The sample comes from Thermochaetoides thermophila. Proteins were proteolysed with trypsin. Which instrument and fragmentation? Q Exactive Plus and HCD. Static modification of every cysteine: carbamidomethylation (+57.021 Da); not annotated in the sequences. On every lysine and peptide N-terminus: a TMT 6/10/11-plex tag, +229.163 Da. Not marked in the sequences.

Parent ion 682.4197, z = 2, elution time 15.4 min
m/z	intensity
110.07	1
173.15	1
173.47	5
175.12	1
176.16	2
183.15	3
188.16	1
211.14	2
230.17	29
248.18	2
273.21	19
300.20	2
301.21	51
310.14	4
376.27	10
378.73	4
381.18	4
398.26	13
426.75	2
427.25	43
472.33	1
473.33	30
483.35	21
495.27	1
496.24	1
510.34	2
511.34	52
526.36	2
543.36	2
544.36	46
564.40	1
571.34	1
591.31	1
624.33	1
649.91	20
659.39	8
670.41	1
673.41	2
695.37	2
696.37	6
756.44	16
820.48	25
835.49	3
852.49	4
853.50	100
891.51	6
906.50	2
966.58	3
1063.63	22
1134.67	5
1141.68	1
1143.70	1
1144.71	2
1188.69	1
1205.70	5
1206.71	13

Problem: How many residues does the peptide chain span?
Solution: The peptide is 9 residues long.

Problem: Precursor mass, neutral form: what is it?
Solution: 1362.825 Da = 2 × (m/z − 1.00728).

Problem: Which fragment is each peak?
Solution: 183.15 internal PI-CO | 211.14 internal PI | 230.17 whole tag | 273.21 a1+ | 301.21 b1+ | 310.14 internal PPD | 376.27 y1+ | 378.73 y5++ | 381.18 internal PPDA | 398.26 b2+ | 427.25 y6++ | 473.33 y2+ | 483.35 a3+ | 511.34 b3+ | 526.36 y3-H2O+ | 544.36 y3+ | 591.31 internal PIPPDA | 659.39 y4+ | 673.41 precursor-H2O++ | 756.44 y5+ | 820.48 b6+ | 835.49 y6-H2O+ | 853.50 y6+ | 891.51 b7+ | 966.58 y7+ | 1063.63 y8+

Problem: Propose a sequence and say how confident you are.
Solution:
- APIPPDAPK (prob. 0.99)